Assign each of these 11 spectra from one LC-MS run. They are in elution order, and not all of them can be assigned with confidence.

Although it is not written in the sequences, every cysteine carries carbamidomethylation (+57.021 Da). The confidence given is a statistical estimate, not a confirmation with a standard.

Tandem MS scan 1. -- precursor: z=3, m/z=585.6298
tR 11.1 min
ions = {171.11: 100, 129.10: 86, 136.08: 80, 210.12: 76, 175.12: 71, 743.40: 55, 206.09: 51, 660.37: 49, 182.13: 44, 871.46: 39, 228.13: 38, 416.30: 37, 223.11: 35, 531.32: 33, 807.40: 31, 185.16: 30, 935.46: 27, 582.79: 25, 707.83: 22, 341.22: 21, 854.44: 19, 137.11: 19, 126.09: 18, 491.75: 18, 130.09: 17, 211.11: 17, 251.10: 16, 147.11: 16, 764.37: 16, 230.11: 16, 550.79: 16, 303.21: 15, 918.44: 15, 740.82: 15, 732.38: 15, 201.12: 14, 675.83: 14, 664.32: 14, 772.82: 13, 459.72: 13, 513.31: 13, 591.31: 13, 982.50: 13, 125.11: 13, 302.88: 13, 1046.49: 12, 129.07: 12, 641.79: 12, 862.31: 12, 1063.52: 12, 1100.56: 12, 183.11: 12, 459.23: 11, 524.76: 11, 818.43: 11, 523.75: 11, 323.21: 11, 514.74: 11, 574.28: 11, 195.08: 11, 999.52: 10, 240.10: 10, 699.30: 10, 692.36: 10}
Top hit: [+42.0106]-GKLSYTQQM[+15.9949]EDLKR
P(correct): 0.90
Observed mass: 1753.868 Da
Fragment ions:
136.08: immonium Y
171.11: b3++
175.12: y1
183.11: int(LS-H2O)
201.12: int(LS)
210.12: b2-H2O
211.11: b2-NH3
223.11: int(SY-CO)
228.13: b2
230.11: int(TQ)
251.10: int(SY)
303.21: y2
323.21: b3-H2O
341.22: b3
416.30: y3
459.23: y7-H2O++
459.72: y7-NH3++
513.31: y4-H2O
523.75: y8-NH3++
531.32: y4
550.79: y9-CH4SO++
582.79: y9++
591.31: b5
660.37: y5
664.32: y10++
675.83: y11-CH4SO++
692.36: b6
707.83: y11++
732.38: y12-CH4SO++
743.40: y6-CH4SO
764.37: y12++
807.40: y6
871.46: y7-CH4SO
918.44: y7-NH3
935.46: y7
999.52: y8-CH4SO
1046.49: y8-NH3
1063.52: y8
1100.56: y9-CH4SO

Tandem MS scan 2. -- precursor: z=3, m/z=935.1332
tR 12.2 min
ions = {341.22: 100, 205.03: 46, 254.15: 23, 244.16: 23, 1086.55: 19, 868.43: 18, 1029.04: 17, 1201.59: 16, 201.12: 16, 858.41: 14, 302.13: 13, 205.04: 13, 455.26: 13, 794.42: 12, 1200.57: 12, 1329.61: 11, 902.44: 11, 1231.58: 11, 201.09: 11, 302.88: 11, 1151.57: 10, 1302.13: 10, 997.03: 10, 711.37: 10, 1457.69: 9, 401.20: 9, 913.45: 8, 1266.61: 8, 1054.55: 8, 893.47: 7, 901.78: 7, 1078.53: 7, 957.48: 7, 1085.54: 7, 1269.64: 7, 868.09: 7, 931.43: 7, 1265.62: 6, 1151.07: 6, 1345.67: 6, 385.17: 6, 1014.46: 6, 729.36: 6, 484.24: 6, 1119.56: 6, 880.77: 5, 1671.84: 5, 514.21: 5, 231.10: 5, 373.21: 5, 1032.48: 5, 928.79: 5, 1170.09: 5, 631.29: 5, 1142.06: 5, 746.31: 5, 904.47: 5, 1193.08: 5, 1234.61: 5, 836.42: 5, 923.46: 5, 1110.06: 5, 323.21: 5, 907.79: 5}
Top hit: VTAETEN[+0.9840]GKTVTIKEDQVM[+15.9949]QQNPPK picked at isotope +1
P(correct): 0.90
Observed mass: 2802.378 Da (M+1 peak)
Fragment ions:
201.09: int(AE)
201.12: b2
231.10: int(ET)
244.16: y2
254.15: b3-H2O
302.13: int(TAE)
323.21: y3-H2O
341.22: y3
373.21: a4
401.20: b4
455.26: y4
484.24: b5-H2O
631.29: b6
711.37: y6
729.36: y12++
746.31: b7
794.42: y7-CH4SO
836.42: y14++
858.41: y7
868.09: y23+++
868.43: y23+++ isotope
893.47: y8-CH4SO
901.78: y24+++
923.46: b17++
928.79: parent-H2O+++
931.43: b9
957.48: y8
997.03: y18-CH4SO++
1014.46: b10-H2O
1029.04: y18++
1032.48: b10
1054.55: y19-CH4SO++
1085.54: y9
1086.55: y19++
1142.06: y20-H2O++
1151.07: y20++
1151.57: y20++ isotope
1193.08: y21-NH3++
1200.57: y10
1201.59: y21++
1231.58: b22++
1265.62: y11-CH4SO
1329.61: y11
1345.67: b13
1457.69: y12
1671.84: y14

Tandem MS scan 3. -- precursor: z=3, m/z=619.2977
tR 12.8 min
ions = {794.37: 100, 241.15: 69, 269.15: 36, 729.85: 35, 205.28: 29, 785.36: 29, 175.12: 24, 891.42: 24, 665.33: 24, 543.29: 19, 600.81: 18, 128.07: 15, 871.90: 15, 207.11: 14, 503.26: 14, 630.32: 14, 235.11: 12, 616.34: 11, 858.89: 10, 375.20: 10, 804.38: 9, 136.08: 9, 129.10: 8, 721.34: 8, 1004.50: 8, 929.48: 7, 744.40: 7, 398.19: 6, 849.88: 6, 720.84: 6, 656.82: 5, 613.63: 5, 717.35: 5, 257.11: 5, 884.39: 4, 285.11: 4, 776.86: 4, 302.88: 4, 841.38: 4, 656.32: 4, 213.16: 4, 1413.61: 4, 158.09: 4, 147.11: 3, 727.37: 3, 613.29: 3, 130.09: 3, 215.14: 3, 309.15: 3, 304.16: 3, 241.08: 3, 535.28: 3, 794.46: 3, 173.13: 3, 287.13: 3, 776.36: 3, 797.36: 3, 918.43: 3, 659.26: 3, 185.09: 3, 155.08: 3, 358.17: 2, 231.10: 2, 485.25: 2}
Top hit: [+26.0157]-LEEEEDRGQQLQAER
P(correct): 0.85
Not ruled out: other, probability 0.15
Observed mass: 1854.871 Da
Fragment ions:
158.09: y1-NH3
175.12: y1
241.15: a2
269.15: b2
287.13: y2-NH3
304.16: y2
358.17: y3-NH3
375.20: y3
398.19: b3
485.25: y4-H2O
503.26: y4
543.29: y9++
600.81: y10++
613.29: parent-H2O+++
613.63: parent-NH3+++
616.34: y5
656.32: y11-H2O++
656.82: y11-NH3++
665.33: y11++
720.84: y12-H2O++
721.34: y12-NH3++
727.37: y6-NH3
729.85: y12++
744.40: y6
776.86: b13++
785.36: y13-H2O++
794.37: y13++
841.38: b14++
849.88: y14-H2O++
858.89: y14++
929.48: y8

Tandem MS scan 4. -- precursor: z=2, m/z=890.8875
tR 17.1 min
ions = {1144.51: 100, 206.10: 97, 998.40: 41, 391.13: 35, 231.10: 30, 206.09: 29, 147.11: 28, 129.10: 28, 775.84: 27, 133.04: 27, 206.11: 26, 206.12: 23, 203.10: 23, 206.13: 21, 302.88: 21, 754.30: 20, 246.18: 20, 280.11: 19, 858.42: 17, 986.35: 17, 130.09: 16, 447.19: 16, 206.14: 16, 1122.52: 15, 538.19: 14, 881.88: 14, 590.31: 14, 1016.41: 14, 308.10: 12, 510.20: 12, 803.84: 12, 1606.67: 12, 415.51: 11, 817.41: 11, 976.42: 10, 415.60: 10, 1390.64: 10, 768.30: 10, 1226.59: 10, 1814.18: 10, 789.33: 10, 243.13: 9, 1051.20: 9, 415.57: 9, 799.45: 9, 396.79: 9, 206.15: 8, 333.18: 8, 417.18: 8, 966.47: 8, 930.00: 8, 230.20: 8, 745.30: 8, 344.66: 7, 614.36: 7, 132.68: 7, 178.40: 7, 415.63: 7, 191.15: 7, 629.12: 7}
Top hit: TECFVPDDKEEYVK with a sodium ion in place of a proton (+21.982 Da); the site is not settled
P(correct): 0.90
Observed mass: 1779.760 Da
Fragment ions:
129.10: y1-H2O
130.09: y1-NH3
133.04: immonium C(cam)
147.11: y1
203.10: a2
231.10: b2
246.18: y2
391.13: b3
510.20: a4
538.19: b4
768.30: b12++
775.84: y12++
817.41: y6
881.88: parent-H2O++
1144.51: y9
1390.64: y11

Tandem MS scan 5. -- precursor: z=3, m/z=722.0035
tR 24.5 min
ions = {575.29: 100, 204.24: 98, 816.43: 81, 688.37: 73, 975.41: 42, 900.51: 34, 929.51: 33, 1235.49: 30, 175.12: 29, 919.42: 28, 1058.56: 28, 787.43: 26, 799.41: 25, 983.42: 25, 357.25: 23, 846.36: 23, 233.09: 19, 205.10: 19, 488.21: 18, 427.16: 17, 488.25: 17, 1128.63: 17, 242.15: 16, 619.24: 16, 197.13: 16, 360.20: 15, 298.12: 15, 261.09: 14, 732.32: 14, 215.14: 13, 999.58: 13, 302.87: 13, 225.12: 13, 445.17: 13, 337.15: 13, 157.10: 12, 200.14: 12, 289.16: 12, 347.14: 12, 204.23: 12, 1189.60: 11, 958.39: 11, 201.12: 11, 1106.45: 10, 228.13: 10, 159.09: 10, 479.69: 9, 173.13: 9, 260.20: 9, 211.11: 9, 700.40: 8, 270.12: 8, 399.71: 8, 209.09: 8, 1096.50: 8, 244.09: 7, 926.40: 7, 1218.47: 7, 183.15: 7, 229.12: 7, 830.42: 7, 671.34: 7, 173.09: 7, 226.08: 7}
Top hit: [+42.0106]-KM[+15.9949]EGDLNEMEIQLSQANR
P(correct): 0.75
Not ruled out: other, probability 0.25
Observed mass: 2162.989 Da
Fragment ions:
173.13: int(LS-CO)
175.12: y1
200.14: int(LN-CO)
201.12: int(LS)
228.13: int(LN)
229.12: int(DL)
233.09: int(EM-CO)
242.15: int(IQ)
244.09: b4-NH3++
261.09: int(EM)
289.16: y2
360.20: y3
399.71: y7-H2O++
479.69: b8-NH3++
488.21: b8++
488.25: y4
575.29: y5
619.24: b5
671.34: y6-NH3
688.37: y6
732.32: b6
799.41: y7-NH3
816.43: y7
846.36: b7
929.51: y8
975.41: b8
1058.56: y9
1106.45: b9
1189.60: y10
1218.47: b10-NH3
1235.49: b10

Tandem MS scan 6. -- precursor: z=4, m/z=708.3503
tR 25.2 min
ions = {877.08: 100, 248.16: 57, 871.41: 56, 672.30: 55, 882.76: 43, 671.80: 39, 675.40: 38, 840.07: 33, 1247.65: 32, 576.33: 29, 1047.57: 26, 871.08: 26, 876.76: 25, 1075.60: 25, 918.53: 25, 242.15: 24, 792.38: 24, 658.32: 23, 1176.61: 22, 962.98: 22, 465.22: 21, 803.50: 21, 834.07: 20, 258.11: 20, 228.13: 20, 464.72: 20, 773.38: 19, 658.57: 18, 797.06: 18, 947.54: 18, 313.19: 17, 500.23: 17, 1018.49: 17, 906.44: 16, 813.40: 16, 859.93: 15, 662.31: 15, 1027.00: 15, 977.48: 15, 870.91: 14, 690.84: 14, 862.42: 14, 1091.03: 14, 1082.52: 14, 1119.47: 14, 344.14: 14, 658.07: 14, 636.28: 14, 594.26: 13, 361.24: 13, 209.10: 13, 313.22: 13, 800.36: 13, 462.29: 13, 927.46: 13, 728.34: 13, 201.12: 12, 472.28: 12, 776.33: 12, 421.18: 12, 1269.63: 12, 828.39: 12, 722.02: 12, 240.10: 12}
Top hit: ALQEAHQQALDDLQAEEDKVNTLTK, carrying a sodium ion in place of a proton (+21.982 Da) at an undetermined site
P(correct): 0.90
Observed mass: 2829.372 Da
Fragment ions:
209.10: int(AH)
240.10: int(QE-H2O)
242.15: int(LQ)
248.16: y2
258.11: int(QE)
313.19: b3
361.24: y3
462.29: y4
465.22: int(AHQQ)
576.33: y5
671.80: b12++
672.30: b12++ isotope
675.40: y6
728.34: b13++
773.38: y20+++
792.38: b14++
797.06: y21+++
803.50: y7
813.40: y14++
840.07: y22+++
870.91: y15++
882.76: y23+++
906.44: b8
918.53: y8
927.46: y16++
962.98: y17++
977.48: b9
1018.49: y18-NH3++
1027.00: y18++
1047.57: y9
1082.52: y19-NH3++
1091.03: y19++
1176.61: y10
1247.65: y11

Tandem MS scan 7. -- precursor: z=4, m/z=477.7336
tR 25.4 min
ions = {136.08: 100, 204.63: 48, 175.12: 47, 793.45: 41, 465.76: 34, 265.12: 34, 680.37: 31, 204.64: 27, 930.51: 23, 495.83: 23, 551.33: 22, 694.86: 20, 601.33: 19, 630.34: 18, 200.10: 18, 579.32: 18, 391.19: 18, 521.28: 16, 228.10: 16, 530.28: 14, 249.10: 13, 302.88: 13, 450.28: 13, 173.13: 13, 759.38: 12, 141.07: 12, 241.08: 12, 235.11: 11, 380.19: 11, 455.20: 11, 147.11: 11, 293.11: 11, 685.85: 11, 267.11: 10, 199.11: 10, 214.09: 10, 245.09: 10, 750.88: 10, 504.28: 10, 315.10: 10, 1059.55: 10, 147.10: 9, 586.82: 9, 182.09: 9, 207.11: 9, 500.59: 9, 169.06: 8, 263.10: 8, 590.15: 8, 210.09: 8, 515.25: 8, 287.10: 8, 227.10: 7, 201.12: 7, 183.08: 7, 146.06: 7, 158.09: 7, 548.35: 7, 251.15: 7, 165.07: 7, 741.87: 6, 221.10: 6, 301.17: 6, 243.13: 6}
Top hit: [+42.0106]-NAYEESLEHLETFKR
P(correct): 0.80
Not ruled out: other, probability 0.20
Observed mass: 1906.905 Da
Fragment ions:
136.08: immonium Y
158.09: y1-NH3
173.13: int(SL-CO)
175.12: y1
200.10: a2
201.12: int(SL)
207.11: int(AY-CO)
210.09: b2-H2O
228.10: b2
235.11: int(AY)
243.13: int(LE)
249.10: int(EH-H2O)
251.15: int(HL)
265.12: int(YE-CO)
267.11: int(EH)
293.11: int(YE)
380.19: y12++++
450.28: y3
465.76: y7++
521.28: y8-H2O++
530.28: y8++
551.33: y4
586.82: y9++
630.34: y10++
680.37: y5
685.85: y11-H2O++
694.86: y11++
759.38: y12++
793.45: y6
930.51: y7
1059.55: y8

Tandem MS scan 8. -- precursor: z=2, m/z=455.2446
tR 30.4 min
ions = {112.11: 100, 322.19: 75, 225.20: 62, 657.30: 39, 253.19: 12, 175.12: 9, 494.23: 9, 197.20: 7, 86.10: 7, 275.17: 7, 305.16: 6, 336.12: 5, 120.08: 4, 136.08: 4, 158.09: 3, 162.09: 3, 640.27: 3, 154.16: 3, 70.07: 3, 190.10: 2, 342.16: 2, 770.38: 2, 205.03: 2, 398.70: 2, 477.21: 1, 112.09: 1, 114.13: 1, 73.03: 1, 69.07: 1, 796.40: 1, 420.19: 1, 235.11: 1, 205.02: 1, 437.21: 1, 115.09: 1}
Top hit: [+26.0157]-ILYGDFR
P(correct): 0.85
Not ruled out: other, probability 0.15
Observed mass: 908.475 Da
Fragment ions:
86.10: immonium L/I
112.09: immonium R-NH3
112.11: a1
120.08: immonium F
136.08: immonium Y
158.09: y1-NH3
175.12: y1
225.20: a2
253.19: b2
305.16: y2-NH3
322.19: y2
336.12: int(YGD)
420.19: y3-NH3
437.21: y3
477.21: y4-NH3
494.23: y4
640.27: y5-NH3
657.30: y5
770.38: y6

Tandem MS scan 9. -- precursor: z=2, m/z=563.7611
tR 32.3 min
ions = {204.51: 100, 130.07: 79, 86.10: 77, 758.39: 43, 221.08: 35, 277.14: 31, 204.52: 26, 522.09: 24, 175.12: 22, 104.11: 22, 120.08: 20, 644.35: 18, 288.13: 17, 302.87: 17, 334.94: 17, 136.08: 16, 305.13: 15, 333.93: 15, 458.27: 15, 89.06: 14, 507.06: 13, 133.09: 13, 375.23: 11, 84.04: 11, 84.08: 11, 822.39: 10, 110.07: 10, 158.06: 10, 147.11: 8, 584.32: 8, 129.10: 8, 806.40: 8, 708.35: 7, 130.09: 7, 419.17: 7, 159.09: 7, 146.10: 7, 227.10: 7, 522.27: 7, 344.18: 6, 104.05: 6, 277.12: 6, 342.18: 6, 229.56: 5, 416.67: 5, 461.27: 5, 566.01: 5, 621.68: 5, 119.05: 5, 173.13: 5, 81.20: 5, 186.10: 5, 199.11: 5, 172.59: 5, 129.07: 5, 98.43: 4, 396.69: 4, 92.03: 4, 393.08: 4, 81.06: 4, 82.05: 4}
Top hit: [+26.0157]-MFNWM[+15.9949]VTR
P(correct): 0.70
Not ruled out: other, probability 0.30
Observed mass: 1125.508 Da
Fragment ions:
104.05: immonium M
120.08: immonium F
130.07: a1
158.06: b1
159.09: immonium W
175.12: y1
277.14: a2
305.13: b2
375.23: y3
419.17: b3
458.27: y4-CH4SO
522.27: y4
644.35: y5-CH4SO
708.35: y5
758.39: y6-CH4SO
822.39: y6

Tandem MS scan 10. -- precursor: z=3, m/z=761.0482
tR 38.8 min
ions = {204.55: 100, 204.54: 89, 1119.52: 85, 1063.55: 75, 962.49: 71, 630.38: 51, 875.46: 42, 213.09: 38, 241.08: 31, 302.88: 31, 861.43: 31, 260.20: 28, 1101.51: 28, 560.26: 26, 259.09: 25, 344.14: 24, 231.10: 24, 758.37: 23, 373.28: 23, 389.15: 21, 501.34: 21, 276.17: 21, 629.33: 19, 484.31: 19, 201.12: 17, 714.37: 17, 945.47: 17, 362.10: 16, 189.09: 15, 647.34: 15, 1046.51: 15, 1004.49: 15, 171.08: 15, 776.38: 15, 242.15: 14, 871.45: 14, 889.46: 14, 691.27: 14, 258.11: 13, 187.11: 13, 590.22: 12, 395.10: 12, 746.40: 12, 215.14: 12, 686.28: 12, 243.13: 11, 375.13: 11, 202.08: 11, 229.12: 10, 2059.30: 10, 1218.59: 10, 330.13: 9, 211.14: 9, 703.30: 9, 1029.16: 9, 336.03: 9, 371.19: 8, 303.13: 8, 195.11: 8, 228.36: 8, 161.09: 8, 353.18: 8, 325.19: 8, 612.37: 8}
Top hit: [+42.0106]-SEFKLELDDVTSNMEQIIK
P(correct): 0.85
Not ruled out: other, probability 0.15
Observed mass: 2280.123 Da
Fragment ions:
161.09: int(TS-CO)
171.08: int(TS-H2O)
189.09: int(TS)
201.12: int(VT)
202.08: int(SN)
215.14: int(LE-CO)
229.12: int(LD)
231.10: a2
241.08: b2-H2O
242.15: int(QI)
243.13: int(LE)
258.11: int(EQ)
259.09: b2
260.20: y2
276.17: int(FK)
303.13: int(TSN)
330.13: int(DDV)
344.14: int(LDD)
353.18: int(EQI-H2O)
371.19: int(EQI)
373.28: y3
375.13: int(NME)
389.15: int(MEQ)
484.31: y4-NH3
501.34: y4
560.26: b9++
612.37: y5-H2O
629.33: b5-H2O
630.38: y5
647.34: b5
758.37: b6-H2O
776.38: b6
871.45: b7-H2O
875.46: y7
889.46: b7
945.47: y8-NH3
962.49: y8
1004.49: b8
1046.51: y9-NH3
1063.55: y9
1101.51: b9-H2O
1119.52: b9
1218.59: b10

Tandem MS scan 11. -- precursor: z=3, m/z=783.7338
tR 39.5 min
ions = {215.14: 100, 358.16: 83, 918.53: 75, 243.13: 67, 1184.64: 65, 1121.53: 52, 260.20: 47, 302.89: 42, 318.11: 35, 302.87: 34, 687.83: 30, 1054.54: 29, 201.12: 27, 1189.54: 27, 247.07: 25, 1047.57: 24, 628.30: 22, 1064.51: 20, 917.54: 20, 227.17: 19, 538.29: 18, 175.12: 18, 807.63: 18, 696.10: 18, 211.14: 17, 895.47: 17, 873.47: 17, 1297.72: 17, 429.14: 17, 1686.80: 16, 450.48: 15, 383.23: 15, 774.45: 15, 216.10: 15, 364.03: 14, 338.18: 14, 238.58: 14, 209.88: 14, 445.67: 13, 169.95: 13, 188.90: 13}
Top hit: IEDMAMLTFLHEPAVLYN[+0.9840]LK
P(correct): 0.90
Observed mass: 2348.180 Da
Fragment ions:
215.14: a2
243.13: b2
247.07: int(DM)
260.20: y2
318.11: int(DMA)
358.16: b3
538.29: y4
895.47: y15++
918.53: y8
1047.57: y9
1184.64: y10
1297.72: y11

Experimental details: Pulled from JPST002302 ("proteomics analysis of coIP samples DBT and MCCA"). Biological source: Mus musculus. The sample: genotype: wild type; treatment: anti-MCCA antibody pull-down. Peptides were generated by digestion with trypsin. The mass spectrometer used was Q Exactive, with HCD as the fragmentation method.